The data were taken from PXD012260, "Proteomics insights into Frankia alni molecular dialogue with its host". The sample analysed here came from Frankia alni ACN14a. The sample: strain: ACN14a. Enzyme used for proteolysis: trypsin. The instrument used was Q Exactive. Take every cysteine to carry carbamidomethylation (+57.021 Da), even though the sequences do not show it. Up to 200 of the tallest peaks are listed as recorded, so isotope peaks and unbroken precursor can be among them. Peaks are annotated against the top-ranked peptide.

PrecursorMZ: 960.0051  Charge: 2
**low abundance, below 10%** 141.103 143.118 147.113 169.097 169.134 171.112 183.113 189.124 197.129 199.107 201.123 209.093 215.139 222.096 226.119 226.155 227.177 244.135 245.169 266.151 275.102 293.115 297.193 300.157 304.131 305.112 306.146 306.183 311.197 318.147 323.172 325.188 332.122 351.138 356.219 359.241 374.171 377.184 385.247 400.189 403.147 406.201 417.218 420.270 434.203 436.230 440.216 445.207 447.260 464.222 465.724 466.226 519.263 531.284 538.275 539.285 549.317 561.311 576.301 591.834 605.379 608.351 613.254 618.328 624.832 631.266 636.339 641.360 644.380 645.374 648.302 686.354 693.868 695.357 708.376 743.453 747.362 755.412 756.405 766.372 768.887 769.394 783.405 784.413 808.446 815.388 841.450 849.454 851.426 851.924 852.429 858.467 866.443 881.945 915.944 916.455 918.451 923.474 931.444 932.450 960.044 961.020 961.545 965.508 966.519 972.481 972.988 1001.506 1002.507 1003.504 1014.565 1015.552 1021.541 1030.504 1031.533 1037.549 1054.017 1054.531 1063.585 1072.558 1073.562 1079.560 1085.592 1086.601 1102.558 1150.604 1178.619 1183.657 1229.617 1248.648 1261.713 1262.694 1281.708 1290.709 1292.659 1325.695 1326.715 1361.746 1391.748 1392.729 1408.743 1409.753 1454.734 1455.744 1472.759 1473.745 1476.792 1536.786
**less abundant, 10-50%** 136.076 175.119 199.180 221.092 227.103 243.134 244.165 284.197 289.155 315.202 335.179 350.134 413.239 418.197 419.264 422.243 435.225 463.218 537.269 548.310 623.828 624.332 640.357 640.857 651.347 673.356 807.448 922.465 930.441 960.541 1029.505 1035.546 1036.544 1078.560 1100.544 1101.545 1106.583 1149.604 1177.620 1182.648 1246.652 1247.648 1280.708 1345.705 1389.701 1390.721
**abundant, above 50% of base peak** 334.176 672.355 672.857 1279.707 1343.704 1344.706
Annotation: y1+ +K 147.113, y2+ +P 244.165, y3+ +A 315.202, y5+ +M(ox)V 561.311, y6+ +F 708.376, y7+ +V 807.448, y8+ +D 922.465, y9+ +V 1021.541, y10+ +G 1078.560, y11+ +A 1149.604, y12+ +P 1246.652, y12++ 623.828, y13+ +P 1343.704, y13++ 672.355, y14+ +E 1472.759, b2+ +YG 221.092, b3+ +L 334.176, b4+ +I 447.260, b5+ +E 576.301, b8+ +PPA 841.450, y2-H2O+ 226.155, y3-H2O+ 297.193, y6-CH4SO+ 644.380, y8-CH4SO+ 858.467, y10-CH4SO+ 1014.565, y11-CH4SO+ 1085.592, y12-CH4SO+ 1182.648, y12-NH3+ 1229.617, y12-CH4SO++ 591.834, y13-CH4SO+ 1279.707, y13-H2O+ 1325.695, y13-CH4SO++ 640.357, y14-CH4SO+ 1408.743, y14-H2O+ 1454.734, a3+ 306.183, a4+ 419.264, a5+ 548.310, internal PAG 226.119, internal PPA 266.151, internal GLI 284.197, internal M(ox)VA 318.147, internal PPAG 323.172, internal PAGV 325.188, internal LIE 356.219, internal GLIE 413.239, internal PPAGV 422.243, internal PAGVD 440.216, internal PPAGVD 537.269, internal PAGVDV 539.285, imm Y 136.076, b2+ isotope 222.096, y2+ isotope 245.169, b3+ isotope 335.179, a4+ isotope 420.270, internal PPAGVD isotope 538.275, a5+ isotope 549.317, y12++ isotope 624.332, y12++ 2nd isotope 624.832, y13-CH4SO++ isotope 640.857, y13-CH4SO++ 2nd isotope 641.360, y13++ isotope 672.857, y13++ 2nd isotope 673.356, y7+ isotope 808.446, y8+ isotope 923.474, y10+ isotope 1079.560, y11-CH4SO+ isotope 1086.601, y11+ isotope 1150.604, y12-CH4SO+ isotope 1183.657, y12+ isotope 1247.648, y12+ 2nd isotope 1248.648, y13-CH4SO+ isotope 1280.708, y13-CH4SO+ 2nd isotope 1281.708, y13+ isotope 1344.706, y13+ 2nd isotope 1345.705, y14-CH4SO+ isotope 1409.753, y14-H2O+ isotope 1455.744
Peptide candidates: {"YGLIEPPAGVDVFM(ox)VAPK": 0.99}
Theoretical neutral mass: 1917.9910 Da
Precursor error: +2.4 ppm
Backbone bonds with an ion: 15 of 17
Protein: Ketol-acid reductoisomerase (NADP(+)) (ilvC, Q0RDI8)
Species: Frankia alni
Neutral mass: 1917.996 Da
Looks chimeric with: GTPEFPNDTIEDFVIAR, 2+, precursor 960.97. Ions: y1+ 175.119, y3+ 359.241, y5+ 605.379, y9+ 1063.585, y12+ 1389.701